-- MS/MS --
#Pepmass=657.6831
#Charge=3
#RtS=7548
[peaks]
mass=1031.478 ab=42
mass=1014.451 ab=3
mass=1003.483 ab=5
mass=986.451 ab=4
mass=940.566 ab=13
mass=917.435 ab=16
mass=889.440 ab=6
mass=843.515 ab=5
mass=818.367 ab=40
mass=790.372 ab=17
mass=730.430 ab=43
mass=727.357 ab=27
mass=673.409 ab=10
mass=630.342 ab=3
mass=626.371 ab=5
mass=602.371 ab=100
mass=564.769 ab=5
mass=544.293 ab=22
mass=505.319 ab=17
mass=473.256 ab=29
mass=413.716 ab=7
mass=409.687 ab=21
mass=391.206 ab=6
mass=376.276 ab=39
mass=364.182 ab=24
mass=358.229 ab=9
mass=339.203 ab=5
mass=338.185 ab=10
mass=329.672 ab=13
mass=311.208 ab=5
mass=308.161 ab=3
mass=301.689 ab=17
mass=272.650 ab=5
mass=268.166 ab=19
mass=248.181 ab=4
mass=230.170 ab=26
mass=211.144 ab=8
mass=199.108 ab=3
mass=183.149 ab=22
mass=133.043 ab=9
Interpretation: [+229.1629]-QDANC[+57.0215]VNPLGAPEK[+229.1629] (high)
Modifications: a TMT 6/10/11-plex tag on the N-terminus, carbamidomethylation on C5 and a TMT 6/10/11-plex tag on K14
Molecular formula: C78[13C]8H141N21[15N]2O27S
Calculated monoisotopic mass: 1970.0297 Da
Error: -1.1 ppm
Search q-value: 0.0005
Source protein: Receptor-type tyrosine-protein phosphatase C (PTPRC, P08575)
Taxon: Homo sapiens
Neutral mass: 1970.027 Da
Residues the ladder does not order: N4-C5
Ion assignments: 602.371 (y_3), 730.430 (y_5), 1031.478 (b_7), 818.367 (b_5), 376.276 (y_1), 473.256 (b_2), 230.170 (cleaved tag), 183.149 (int PL-CO), 544.293 (b_3), 268.166 (int PLG), 505.319 (y_2), 790.372 (a_5), 301.689 (y_3²⁺), 917.435 (b_6), 940.566 (y_7), 673.409 (y_4), 358.229 (b_1), 133.043 (C(cam) immonium), 211.144 (int PL), 889.440 (a_6), 1003.483 (a_7), 339.203 (int PLGA), 843.515 (y_6), 1014.451 (b_7-NH3)

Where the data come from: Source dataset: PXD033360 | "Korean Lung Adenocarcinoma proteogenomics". Source organism: Homo sapiens. Conditions of this sample: material: lung tissue; clinical group: never-smoker lung adenocarcinoma without EGFR or ALK alteration; extract: tryptic peptides, high-pH reversed-phase fraction, global proteome; fraction: 7. The enzyme used for digestion was trypsin. For these measurements the instrument was Q Exactive and fragmentation was done by HCD.